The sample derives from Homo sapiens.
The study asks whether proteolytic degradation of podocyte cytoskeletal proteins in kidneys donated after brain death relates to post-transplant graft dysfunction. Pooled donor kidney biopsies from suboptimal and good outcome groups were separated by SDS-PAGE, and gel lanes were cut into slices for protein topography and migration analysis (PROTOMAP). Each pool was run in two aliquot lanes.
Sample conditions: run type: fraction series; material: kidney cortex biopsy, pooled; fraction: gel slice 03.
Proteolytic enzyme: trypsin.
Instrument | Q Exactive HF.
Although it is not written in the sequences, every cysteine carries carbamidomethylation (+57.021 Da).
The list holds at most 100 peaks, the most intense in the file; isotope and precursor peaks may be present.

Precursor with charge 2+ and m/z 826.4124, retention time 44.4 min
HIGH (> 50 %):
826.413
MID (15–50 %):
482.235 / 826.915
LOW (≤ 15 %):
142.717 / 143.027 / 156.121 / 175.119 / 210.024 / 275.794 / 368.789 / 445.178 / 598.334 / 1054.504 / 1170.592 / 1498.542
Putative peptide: VNRIDMVNLDGSYR 60%
Observed mass: 1650.810 Da
Peak labels:
- prec 2+, 826.413
- prec 2+ M+1, 826.915
- y(4), 482.235
- b(5), 598.334
- b(10), 1170.592
- y(9), 1054.504
- y(1), 175.119